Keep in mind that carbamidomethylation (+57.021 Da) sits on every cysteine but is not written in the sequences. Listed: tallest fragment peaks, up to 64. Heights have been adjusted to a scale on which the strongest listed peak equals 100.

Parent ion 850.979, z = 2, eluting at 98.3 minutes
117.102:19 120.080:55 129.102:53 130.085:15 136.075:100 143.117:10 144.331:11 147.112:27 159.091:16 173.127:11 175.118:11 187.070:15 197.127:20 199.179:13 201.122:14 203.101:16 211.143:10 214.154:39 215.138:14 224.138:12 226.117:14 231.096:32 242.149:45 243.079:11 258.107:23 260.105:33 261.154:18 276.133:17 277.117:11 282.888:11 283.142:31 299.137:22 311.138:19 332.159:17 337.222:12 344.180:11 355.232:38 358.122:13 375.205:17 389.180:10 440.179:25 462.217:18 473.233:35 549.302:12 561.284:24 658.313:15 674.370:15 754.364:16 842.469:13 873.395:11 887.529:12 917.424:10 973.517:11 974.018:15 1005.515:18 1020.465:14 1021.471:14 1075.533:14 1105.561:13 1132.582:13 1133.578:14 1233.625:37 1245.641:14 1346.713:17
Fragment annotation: 147.112 y(1) +K, 462.217 y(4) +EEG, 561.284 y(5) +V, 674.370 y(6) +I, 1132.582 y(11), 1233.625 y(12) +T, 1346.713 y(13) +L, 242.149 b(2) +QL, 355.232 b(3) +L, 129.102 y(1)-H2O, 130.085 y(1)-NH3, 224.138 b(2)-H2O, 337.222 b(3)-H2O, 214.154 a(2), 1133.578 y(11) iso1
ID: QLLLTSNSAVIVEEGK
Conf.: high, 99%
Calculated mass: 1699.9356 Da
Intensity explained: 29%
Bonds covered: 8 of 15
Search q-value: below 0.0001
From protein: Myosin Ic, paralog b (MYO1C, A0A671Y6T2)
Organism: Sparus aurata
Residues the ladder does not order: Q1-L2, S6-V10, E13-G15

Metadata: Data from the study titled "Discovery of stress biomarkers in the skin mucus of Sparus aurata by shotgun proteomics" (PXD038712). The origin of the sample is Sparus aurata. Conditions of this sample: material: skin mucus; treatment: hypoxia. Enzymatic digestion was performed using trypsin. Tandem mass spectra were obtained on Q Exactive.